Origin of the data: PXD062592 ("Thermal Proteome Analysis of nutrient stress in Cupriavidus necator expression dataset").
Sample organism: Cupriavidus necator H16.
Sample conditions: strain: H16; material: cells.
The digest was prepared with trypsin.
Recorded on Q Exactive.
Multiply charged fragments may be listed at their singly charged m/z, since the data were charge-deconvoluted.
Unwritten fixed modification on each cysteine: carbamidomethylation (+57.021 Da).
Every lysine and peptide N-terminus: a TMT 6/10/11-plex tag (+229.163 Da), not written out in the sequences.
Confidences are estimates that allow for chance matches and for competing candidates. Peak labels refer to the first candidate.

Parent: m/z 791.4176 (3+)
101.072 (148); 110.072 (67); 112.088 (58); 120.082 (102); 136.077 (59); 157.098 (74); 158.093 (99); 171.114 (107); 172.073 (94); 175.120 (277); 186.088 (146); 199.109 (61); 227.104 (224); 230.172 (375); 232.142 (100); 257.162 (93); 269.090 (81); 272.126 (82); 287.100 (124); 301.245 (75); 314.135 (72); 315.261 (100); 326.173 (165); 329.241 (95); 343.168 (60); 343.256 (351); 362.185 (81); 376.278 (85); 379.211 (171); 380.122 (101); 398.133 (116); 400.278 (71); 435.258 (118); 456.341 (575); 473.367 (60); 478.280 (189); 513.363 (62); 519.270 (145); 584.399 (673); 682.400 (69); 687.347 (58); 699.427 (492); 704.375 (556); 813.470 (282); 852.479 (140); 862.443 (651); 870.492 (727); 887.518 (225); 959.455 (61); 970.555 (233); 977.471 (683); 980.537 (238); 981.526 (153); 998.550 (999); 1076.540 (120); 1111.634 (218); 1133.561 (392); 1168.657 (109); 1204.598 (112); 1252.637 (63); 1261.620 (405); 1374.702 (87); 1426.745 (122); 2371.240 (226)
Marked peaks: 101.072 = imm. Q; 112.088 = imm. R-NH3; 120.082 = imm. F; 157.098 = int. GV; 158.093 = y(1)-NH3; 171.114 = int. IG; 172.073 = int. NG; 175.120 = y(1); 186.088 = int. GQ; 199.109 = int. PE-CO; 227.104 = int. PE; 230.172 = intact tag; 232.142 = y(2); 272.126 = int. GVD; 287.100 = int. DNG; 314.135 = int. SPE; 315.261 = a(1); 326.173 = int. PEV; 343.256 = b(1); 362.185 = y(3)-NH3; 379.211 = y(3); 456.341 = b(2); 478.280 = y(4); 584.399 = b(3); 682.400 = b(4)-NH3; 687.347 = y(6)-NH3; 699.427 = b(4); 704.375 = y(6); 813.470 = b(5); 852.479 = b(6)-H2O; 862.443 = y(8); 870.492 = b(6); 959.455 = y(9)-H2O; 970.555 = a(7); 977.471 = y(9); 980.537 = b(7)-H2O; 981.526 = b(7)-NH3; 998.550 = b(7); 1076.540 = y(10); 1111.634 = b(8); 1133.561 = y(11); 1168.657 = b(9); 1204.598 = y(12); 1261.620 = y(13); 1374.702 = y(14)
Call: LLQDNGQIGAGVDASPEVFGR (0.99)
PTMs: only the fixed ones
Theoretical neutral mass: 2371.2335 Da
Precursor error: -1.1 ppm
Share of listed intensity explained: 85%
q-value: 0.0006
Protein match: Large ribosomal subunit protein uL4 (rplD, Q0K620)
Organism: Cupriavidus necator
Order taken from the database: A14-S15, P16-E17